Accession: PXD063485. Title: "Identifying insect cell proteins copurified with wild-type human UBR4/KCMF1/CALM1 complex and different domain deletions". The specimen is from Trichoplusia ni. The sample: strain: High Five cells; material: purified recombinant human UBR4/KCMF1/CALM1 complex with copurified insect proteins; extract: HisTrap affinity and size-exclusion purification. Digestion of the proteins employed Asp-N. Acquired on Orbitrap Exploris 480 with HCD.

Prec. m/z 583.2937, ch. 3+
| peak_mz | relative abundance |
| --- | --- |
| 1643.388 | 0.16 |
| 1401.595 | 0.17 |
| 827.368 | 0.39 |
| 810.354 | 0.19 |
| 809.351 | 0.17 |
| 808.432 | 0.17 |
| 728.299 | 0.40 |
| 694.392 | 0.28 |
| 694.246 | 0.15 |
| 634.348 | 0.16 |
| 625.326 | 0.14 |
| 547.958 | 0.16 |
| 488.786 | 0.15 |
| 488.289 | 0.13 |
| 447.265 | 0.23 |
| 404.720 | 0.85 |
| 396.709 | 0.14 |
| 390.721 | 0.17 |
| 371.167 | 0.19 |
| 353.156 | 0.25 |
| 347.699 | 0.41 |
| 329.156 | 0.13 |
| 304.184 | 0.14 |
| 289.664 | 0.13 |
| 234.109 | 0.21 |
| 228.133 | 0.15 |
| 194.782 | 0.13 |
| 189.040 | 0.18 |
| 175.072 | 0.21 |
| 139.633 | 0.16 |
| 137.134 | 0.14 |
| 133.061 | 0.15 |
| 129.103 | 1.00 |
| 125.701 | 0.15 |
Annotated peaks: 133.061 y1, 234.109 y2, 371.167 y3, 728.299 y6, 827.368 y7, 694.392 b6, 347.699 b6^2, 808.432 b7, 404.720 b7^2, 625.326 b11^2, 353.156 y3-H2O, 809.351 y7-H2O, 175.072 a2, 228.133 internal-NL
Ranking:
  DSKLIHNLVNDQHTN 0.99
Modifications: none
Formula: C73H118N24O26
Precursor mass error: -3.2 ppm
Matched intensity: 50%
Backbone bonds with an ion: 8 of 14
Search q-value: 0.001
Measured neutral mass: 1746.859 Da
Cleavage: one end was not made by the enzyme
Order taken from the database: D1-H6, N10-D11